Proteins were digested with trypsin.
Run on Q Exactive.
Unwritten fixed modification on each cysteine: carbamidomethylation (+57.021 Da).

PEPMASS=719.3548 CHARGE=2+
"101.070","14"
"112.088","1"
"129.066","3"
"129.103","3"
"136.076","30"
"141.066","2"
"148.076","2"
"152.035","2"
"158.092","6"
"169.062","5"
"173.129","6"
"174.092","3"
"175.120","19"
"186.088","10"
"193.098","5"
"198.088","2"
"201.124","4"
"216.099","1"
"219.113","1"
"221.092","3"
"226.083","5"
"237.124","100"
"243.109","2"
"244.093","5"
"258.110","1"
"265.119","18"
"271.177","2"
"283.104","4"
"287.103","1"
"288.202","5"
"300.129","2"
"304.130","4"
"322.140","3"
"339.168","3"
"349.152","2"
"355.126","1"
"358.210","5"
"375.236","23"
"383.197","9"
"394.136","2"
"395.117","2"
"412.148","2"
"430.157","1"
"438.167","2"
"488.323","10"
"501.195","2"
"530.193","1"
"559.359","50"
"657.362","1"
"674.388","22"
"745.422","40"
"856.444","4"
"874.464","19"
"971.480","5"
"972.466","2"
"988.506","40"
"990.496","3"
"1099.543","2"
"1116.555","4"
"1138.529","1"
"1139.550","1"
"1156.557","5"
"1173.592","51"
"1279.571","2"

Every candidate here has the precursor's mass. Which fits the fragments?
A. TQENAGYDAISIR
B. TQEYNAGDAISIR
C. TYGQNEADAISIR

Answer: C
b and y ions matched: 6 for A, 6 for B and 13 for C.

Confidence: 0.99
Ion assignments: 101.070 = Q immonium; 112.088 = R-NH3 immonium; 136.076 = Y immonium; 158.092 = y1-NH3; 173.129 = int(IS-CO); 175.120 = y1; 186.088 = int(GQ); 193.098 = int(YG-CO); 201.124 = int(IS); 216.099 = int(NE-CO); 221.092 = int(YG); 226.083 = int(NE-H2O); 237.124 = a2; 243.109 = int(QN); 244.093 = int(NE); 258.110 = int(ADA); 265.119 = b2; 271.177 = y2-NH3; 288.202 = y2; 300.129 = int(GQN); 304.130 = b3-H2O; 322.140 = b3; 349.152 = int(YGQ); 358.210 = y3-NH3; 375.236 = y3; 430.157 = int(NEAD); 488.323 = y4; 559.359 = y5; 657.362 = y6-NH3; 674.388 = y6; 745.422 = y7; 856.444 = y8-H2O; 874.464 = y8; 971.480 = y9-NH3; 988.506 = y9; 1099.543 = y10-NH3; 1116.555 = y10; 1156.557 = y11-NH3; 1173.592 = y11